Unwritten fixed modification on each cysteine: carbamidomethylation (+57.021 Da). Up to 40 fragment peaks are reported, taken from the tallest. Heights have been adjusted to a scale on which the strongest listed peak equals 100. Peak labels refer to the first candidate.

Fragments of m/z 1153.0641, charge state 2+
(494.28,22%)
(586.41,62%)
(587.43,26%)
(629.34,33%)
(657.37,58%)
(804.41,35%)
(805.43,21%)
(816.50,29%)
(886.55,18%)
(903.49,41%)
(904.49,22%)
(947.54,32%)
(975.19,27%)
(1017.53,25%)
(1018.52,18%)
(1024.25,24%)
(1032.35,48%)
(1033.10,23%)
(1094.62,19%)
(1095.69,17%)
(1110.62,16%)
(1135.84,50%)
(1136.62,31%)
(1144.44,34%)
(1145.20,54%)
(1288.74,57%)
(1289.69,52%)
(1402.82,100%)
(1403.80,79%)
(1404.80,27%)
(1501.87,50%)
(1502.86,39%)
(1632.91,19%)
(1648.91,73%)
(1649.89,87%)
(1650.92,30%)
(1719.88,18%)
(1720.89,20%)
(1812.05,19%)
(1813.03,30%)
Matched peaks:
1402.82  y12
1649.89  y14 iso1
1403.80  y12 iso1
1648.91  y14
586.41  y5
657.37  b5
1288.74  y11
1289.69  y11 iso1
1501.87  y13
1032.35  y17++
903.49  b7
1502.86  y13 iso1
804.41  b6
1144.44  precursor-H2O++
629.34  a5
947.54  y8
816.50  y7
975.19  y16++
587.43  y5 iso1
1017.53  b8
904.49  b7 iso1
494.28  b4
805.43  b6 iso1
1720.89  b14 iso1
1812.05  y15
1094.62  y9
886.55  b7-NH3
1719.88  b14
1018.52  b8 iso1
Putative peptide: IENHYFVNHGFMTEGQLIR (high, 99%)
PTMs: none
Error: +1.2 ppm
Bond coverage: 11 of 18

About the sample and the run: This sample is of Cutibacterium granulosum DSM 20700 origin. Protein cleavage by trypsin. The instrument in this experiment was Orbitrap Fusion Lumos; ions were fragmented by CID. The fragment scans are low resolution (about ±0.5 m/z).